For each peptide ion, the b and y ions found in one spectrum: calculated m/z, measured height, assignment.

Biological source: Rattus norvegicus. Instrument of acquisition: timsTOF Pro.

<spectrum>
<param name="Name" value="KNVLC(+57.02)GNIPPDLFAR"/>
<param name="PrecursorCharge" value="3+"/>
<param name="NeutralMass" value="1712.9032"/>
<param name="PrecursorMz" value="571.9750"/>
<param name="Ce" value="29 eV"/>
<m_z>408.224 786.393 718.388 621.336 455.298 672.350 815.441 899.477</m_z>
<intensity>100 38 33 25 24 23 20 13</intensity>
<annotation>"y7++" "b7" "y6" "y5" "b4" "b6" "y7" "b8"</annotation>
</spectrum>

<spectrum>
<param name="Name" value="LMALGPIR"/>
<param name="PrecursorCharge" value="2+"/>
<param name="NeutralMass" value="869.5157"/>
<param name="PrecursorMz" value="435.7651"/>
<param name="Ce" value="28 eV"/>
<m_z>626.398 316.169 429.253 757.439 555.361 442.277 385.256</m_z>
<intensity>100 51 48 36 36 35 29</intensity>
<annotation>"y6" "b3" "b4" "y7" "y5" "y4" "y3"</annotation>
</spectrum>

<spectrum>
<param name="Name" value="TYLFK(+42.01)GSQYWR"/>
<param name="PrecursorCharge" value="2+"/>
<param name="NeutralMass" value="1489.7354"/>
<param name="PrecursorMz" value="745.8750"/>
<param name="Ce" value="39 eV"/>
<m_z>378.202 652.320 695.376 966.479 796.374 525.271 1226.632 752.398 1113.548 361.198 967.488 265.118 524.262 739.352</m_z>
<intensity>100 99 98 95 92 80 76 73 65 61 60 59 56 12</intensity>
<annotation>"b3" "y4" "b5" "y7" "y6" "b4" "y9" "b6" "y8" "y2" "b8" "b2" "y3" "y5"</annotation>
</spectrum>

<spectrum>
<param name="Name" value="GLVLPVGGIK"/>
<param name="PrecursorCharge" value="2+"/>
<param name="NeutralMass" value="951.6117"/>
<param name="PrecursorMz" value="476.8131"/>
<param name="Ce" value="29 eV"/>
<m_z>570.361 782.513 270.181 374.240 317.218 383.265 473.308 683.445</m_z>
<intensity>100 47 25 25 21 16 16 15</intensity>
<annotation>"y6" "y8" "b3" "y4" "y3" "b4" "y5" "y7"</annotation>
</spectrum>